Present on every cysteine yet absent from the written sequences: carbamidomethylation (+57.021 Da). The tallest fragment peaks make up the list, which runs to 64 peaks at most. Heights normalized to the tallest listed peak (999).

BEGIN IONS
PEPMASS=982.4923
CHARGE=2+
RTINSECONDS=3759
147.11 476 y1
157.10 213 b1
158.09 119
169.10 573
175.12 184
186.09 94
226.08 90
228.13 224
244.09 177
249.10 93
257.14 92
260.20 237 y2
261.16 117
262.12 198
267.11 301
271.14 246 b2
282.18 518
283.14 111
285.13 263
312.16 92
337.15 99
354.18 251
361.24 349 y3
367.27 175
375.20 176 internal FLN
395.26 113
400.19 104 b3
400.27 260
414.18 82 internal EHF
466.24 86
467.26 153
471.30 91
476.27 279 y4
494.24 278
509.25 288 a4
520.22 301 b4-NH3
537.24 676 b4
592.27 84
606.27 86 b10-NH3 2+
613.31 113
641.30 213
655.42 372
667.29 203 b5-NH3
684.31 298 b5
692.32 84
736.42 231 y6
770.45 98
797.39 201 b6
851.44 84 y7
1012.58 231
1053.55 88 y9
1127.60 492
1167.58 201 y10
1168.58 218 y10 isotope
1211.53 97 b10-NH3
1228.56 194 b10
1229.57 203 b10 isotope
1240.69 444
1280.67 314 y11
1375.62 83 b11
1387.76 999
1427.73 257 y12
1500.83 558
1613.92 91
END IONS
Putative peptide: (+43.01)-LNEHFLNTTDFLDTIK
Probability correct: 0.99
Mods: carbamylation on the N-terminus | Chemical formula: C88H134N22O29 | Mass error: +0.7 ppm | Explained intensity: 42% | Bonds covered: 14 of 15 | Source protein: Isocitrate dehydrogenase [NADP], mitochondrial (IDH2, P48735) | Protein positions: 427-442 | Organism: Homo sapiens | Observed mass: 1962.970 Da | Residues whose order the peaks leave open: none

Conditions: The sample comes from Homo sapiens. The sample: material: lung tissue; clinical group: adjacent non-tumor lung; method: label-free LC-MS/MS, Q Exactive, basic reversed-phase fractionation; fraction: bRPLC fraction 06. The protease used was trypsin. Frag. method: HCD.